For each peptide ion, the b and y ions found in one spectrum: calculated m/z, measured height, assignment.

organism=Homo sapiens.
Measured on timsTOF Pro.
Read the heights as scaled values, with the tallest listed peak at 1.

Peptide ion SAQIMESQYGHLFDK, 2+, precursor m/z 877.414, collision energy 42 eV
262.140 <0.67> y(2)
287.135 <0.92> b(3)
400.219 <0.75> b(4)
409.208 <0.53> y(3)
522.292 <0.40> y(4)
531.260 <0.35> b(5)
659.351 <0.49> y(5)
660.302 <0.12> b(6)
716.373 <1.00> y(6)
875.393 <0.25> b(8)
879.436 <0.23> y(7)
1007.495 <0.38> y(8)
1038.456 <0.43> b(9)
1094.526 <0.62> y(9)
1095.478 <0.58> b(10)
1223.569 <0.42> y(10)
1232.536 <0.57> b(11)
1345.620 <0.39> b(12)
1354.610 <0.73> y(11)
1467.694 <0.10> y(12)

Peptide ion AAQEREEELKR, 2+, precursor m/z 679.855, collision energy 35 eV
416.298 <1.00> y(3)
545.341 <0.61> y(4)
556.284 <0.70> b(5)
674.383 <0.80> y(5)
685.326 <0.18> b(6)
814.369 <0.23> b(7)
943.412 <0.98> b(8)

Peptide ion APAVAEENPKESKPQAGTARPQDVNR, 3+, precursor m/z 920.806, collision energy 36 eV
388.230 <0.85> y(3)
410.240 <0.37> b(5)
539.282 <0.64> b(6)
728.369 <0.37> y(6)
782.368 <0.39> b(8)
990.024 <0.44> y(18)++
1047.046 <0.19> y(19)++
1176.089 <0.59> y(21)++
1187.093 <1.00> b(23)++

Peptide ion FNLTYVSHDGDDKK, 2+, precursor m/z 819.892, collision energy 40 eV
262.119 <1.00> b(2)
275.208 <0.75> y(2)
375.203 <0.66> b(3)
390.235 <0.52> y(3)
476.250 <0.66> b(4)
505.262 <0.28> y(4)
562.283 <0.67> y(5)
639.314 <0.39> b(5)
677.310 <0.65> y(6)
738.382 <0.09> b(6)
814.369 <0.21> y(7)
825.414 <0.35> b(7)
901.401 <0.64> y(8)
1000.469 <0.56> y(9)
1077.500 <0.34> b(9)
1163.533 <0.41> y(10)
1249.548 <0.34> b(11)
1264.580 <0.35> y(11)
1364.575 <0.10> b(12)
1377.664 <0.25> y(12)

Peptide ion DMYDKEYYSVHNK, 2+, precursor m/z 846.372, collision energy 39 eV
247.075 <1.00> b(2)
261.156 <0.23> y(2)
398.215 <0.85> y(3)
410.138 <0.30> b(3)
497.283 <0.88> y(4)
525.165 <0.45> b(4)
584.315 <0.54> y(5)
747.378 <0.11> y(6)
782.303 <0.98> b(6)
910.442 <0.42> y(7)
945.366 <0.28> b(7)
1039.484 <0.51> y(8)
1167.579 <0.23> y(9)

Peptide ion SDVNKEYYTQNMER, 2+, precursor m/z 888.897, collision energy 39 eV
302.135 <0.58> b(3)
304.162 <0.38> y(2)
416.178 <0.29> b(4)
544.273 <0.64> b(5)
549.245 <0.23> y(4)
673.315 <1.00> b(6)
677.304 <0.22> y(5)
778.351 <0.44> y(6)
836.378 <0.33> b(7)
941.415 <0.52> y(7)
999.442 <0.41> b(8)
1100.490 <0.52> b(9)
1104.478 <0.28> y(8)
1233.521 <0.27> y(9)
1361.615 <0.43> y(10)

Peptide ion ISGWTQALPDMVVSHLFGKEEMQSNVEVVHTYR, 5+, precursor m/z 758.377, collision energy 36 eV
201.123 <0.04> b(2)
258.145 <0.26> b(3)
288.648 <0.14> y(4)++
338.182 <0.34> y(2)
387.716 <0.31> y(6)++
439.230 <0.52> y(3)
444.224 <0.04> b(4)
452.238 <0.18> y(7)++
501.772 <0.15> y(8)++
545.272 <0.27> b(5)
558.793 <0.23> y(9)++
576.289 <1.00> y(4)
602.309 <0.48> y(10)++
666.339 <0.25> y(11)++
673.330 <0.28> b(6)
675.357 <0.64> y(5)
731.859 <0.26> y(12)++
744.367 <0.60> b(7)
774.426 <0.64> y(6)
796.380 <0.21> y(13)++
811.903 <0.15> b(15)++
857.452 <0.25> b(8)
868.445 <0.11> b(16)++
903.468 <0.64> y(7)
924.949 <0.09> y(15)++
953.460 <0.27> y(16)++
954.504 <0.17> b(9)
1002.537 <0.19> y(8)
1026.994 <0.18> y(17)++
1034.538 <0.07> b(19)++
1069.531 <0.12> b(10)
1083.536 <0.22> y(18)++
1116.580 <0.10> y(9)
1152.066 <0.16> y(19)++
1195.582 <0.27> y(20)++
1200.572 <0.03> b(11)
1203.612 <0.24> y(10)
1245.116 <0.30> y(21)++
1294.650 <0.19> y(22)++
1331.670 <0.09> y(11)
1462.711 <0.09> y(12)

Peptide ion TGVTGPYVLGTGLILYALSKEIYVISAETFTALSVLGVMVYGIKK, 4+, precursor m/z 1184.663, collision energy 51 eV
258.145 <1.00> b(3)
416.214 <0.81> b(5)
707.445 <0.26> y(6)
775.398 <0.72> b(8)
1067.593 <0.78> b(21)++
1124.135 <0.46> b(22)++
1205.667 <0.59> b(23)++
1703.951 <0.47> y(31)++

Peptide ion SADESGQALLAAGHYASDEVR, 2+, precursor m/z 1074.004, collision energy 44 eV
274.187 <0.15> y(2)
490.178 <1.00> b(5)
605.289 <0.28> y(5)
675.258 <0.65> b(7)
676.326 <0.94> y(6)
746.295 <0.62> b(8)
839.389 <0.41> y(7)
859.379 <0.30> b(9)
972.463 <0.59> b(10)
976.448 <0.37> y(8)
1033.470 <0.48> y(9)
1104.507 <0.76> y(10)
1175.544 <0.48> y(11)
1288.628 <0.46> y(12)

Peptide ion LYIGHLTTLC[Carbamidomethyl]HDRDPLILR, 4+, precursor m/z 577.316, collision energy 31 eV
277.155 <0.22> b(2)
288.203 <0.12> y(2)
306.216 <0.19> y(5)++
401.287 <0.28> y(3)
441.780 <0.47> y(7)++
447.260 <0.19> b(4)
450.253 <0.16> b(8)++
499.293 <0.22> y(8)++
567.823 <0.30> y(9)++
584.319 <0.26> b(5)
611.424 <1.00> y(5)
647.838 <0.17> y(10)++
697.403 <0.08> b(6)
704.380 <0.13> y(11)++
726.451 <0.10> y(6)
754.904 <0.47> y(12)++
798.451 <0.10> b(7)
805.428 <0.53> y(13)++
861.970 <0.43> y(14)++
896.944 <0.14> b(15)++
899.499 <0.25> b(8)
930.499 <0.22> y(15)++
959.010 <0.44> y(16)++
997.579 <0.07> y(8)
1015.552 <0.12> y(17)++
1134.638 <0.20> y(9)

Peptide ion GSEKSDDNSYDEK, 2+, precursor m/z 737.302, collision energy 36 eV
276.155 <0.40> y(2)
391.182 <1.00> y(3)
402.198 <0.69> b(4)
554.246 <0.48> y(4)
719.284 <0.42> b(7)
755.321 <0.38> y(6)
920.359 <0.56> b(9)
985.375 <0.36> y(8)
1072.406 <0.53> y(9)
1198.449 <0.27> b(11)

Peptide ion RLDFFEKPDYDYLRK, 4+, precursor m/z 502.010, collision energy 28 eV
270.192 <0.42> b(2)
290.184 <0.32> y(4)++
303.214 <0.40> y(2)
385.219 <1.00> b(3)
416.298 <0.39> y(3)
429.229 <0.82> y(6)++
486.743 <0.19> y(7)++
517.277 <0.40> b(8)++
532.288 <0.41> b(4)
535.269 <0.43> y(8)++
574.790 <0.59> b(9)++
579.361 <0.66> y(4)
599.317 <0.56> y(9)++
656.322 <0.28> b(10)++
679.356 <0.34> b(5)
694.388 <0.39> y(5)
713.836 <0.33> b(11)++
737.372 <0.36> y(11)++
808.399 <0.16> b(6)
857.452 <0.75> y(6)
936.494 <0.32> b(7)
972.479 <0.20> y(7)
1069.531 <0.25> y(8)
1148.573 <0.07> b(9)
1197.626 <0.16> y(9)

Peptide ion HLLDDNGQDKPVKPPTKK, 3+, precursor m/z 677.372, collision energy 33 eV
251.150 <0.13> b(2)
364.234 <0.68> b(3)
383.180 <0.30> b(7)++
473.308 <0.25> y(4)
479.261 <0.21> b(4)
511.840 <0.26> y(9)++
568.770 <0.83> b(10)++
569.353 <0.58> y(10)++
570.361 <0.33> y(5)
594.288 <0.54> b(5)
617.297 <0.42> b(11)++
633.382 <0.60> y(11)++
666.831 <0.72> b(12)++
698.456 <0.47> y(6)
708.331 <0.25> b(6)
765.353 <0.24> b(7)
833.942 <0.51> y(15)++
890.484 <1.00> y(16)++
893.411 <0.19> b(8)
894.577 <0.24> y(8)
942.502 <0.41> b(17)++
947.026 <0.62> y(17)++
1008.438 <0.48> b(9)

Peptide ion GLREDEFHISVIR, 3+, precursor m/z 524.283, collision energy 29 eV
288.203 <0.10> y(2)
327.214 <0.23> b(3)
362.727 <0.36> y(6)++
387.271 <0.25> y(3)
436.261 <0.30> y(7)++
456.257 <0.44> b(4)
474.303 <1.00> y(4)
492.730 <0.19> b(8)++
500.782 <0.31> y(8)++
549.272 <0.42> b(9)++
571.283 <0.40> b(5)
587.388 <0.27> y(5)
592.788 <0.30> b(10)++
622.817 <0.12> y(10)++
642.323 <0.23> b(11)++
700.326 <0.29> b(6)
724.446 <0.38> y(6)
847.394 <0.26> b(7)
871.515 <0.12> y(7)